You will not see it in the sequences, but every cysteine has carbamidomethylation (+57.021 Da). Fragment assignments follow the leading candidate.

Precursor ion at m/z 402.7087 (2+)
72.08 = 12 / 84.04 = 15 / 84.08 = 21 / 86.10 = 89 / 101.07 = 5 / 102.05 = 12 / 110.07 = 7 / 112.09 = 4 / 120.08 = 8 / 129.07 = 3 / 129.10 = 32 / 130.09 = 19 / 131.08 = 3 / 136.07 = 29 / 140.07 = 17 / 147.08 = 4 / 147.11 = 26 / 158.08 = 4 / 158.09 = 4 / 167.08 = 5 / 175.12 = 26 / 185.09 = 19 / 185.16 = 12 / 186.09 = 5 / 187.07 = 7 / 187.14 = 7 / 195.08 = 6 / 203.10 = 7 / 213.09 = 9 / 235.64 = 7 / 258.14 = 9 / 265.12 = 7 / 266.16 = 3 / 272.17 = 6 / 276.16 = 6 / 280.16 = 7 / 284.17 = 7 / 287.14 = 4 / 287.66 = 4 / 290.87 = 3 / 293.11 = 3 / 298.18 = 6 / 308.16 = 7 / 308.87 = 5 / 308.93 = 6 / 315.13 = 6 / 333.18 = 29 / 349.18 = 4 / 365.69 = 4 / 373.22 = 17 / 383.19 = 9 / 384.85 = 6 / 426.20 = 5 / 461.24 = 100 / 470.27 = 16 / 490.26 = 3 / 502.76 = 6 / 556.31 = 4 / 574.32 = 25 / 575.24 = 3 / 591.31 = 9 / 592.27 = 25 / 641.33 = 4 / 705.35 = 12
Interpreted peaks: 147.11 (y1 +K), 276.16 (y2 +E), 333.18 (y3 +G), 461.24 (y5 +GA), 574.32 (y6 +I), 287.66 (y6^2), 129.10 (y1-H2O), 130.09 (y1-NH3), 258.14 (y2-H2O), 556.31 (y6-H2O), 213.09 (b2-H2O), 383.19 (b4-H2O), 102.05 (a1), 203.10 (a2), 101.07 (GA-CO internal), 129.07 (GA internal), 186.09 (GAG internal), 187.07 (GE internal), 315.13 (GAGE internal), 84.04 (imm E-H2O), 84.08 (imm K-NH3), 86.10 (imm L/I)
Likeliest peptide: ETIGAGEK
Chance of being right: 0.99
Formula: C33H57N9O14 | Precursor mass error: +0.4 ppm | Bonds covered: 5 of 7 | Source protein: PROP1-like PPR domain-containing protein (KIW84_074136, A0A9D4ZY80) | Taxon: Pisum sativum | Precursor neutral mass: 803.403 Da | Residues whose order the peaks leave open: E1-T2, G4-A5

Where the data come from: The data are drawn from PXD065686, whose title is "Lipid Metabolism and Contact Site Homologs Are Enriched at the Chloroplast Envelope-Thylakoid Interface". The sample analysed here came from Lathyrus oleraceus. Recorded for this sample: material: chloroplast membrane fraction; extract: sucrose gradient membrane fraction, in-gel tryptic digest. Digested with trypsin. The mass spectrometer was Orbitrap Eclipse.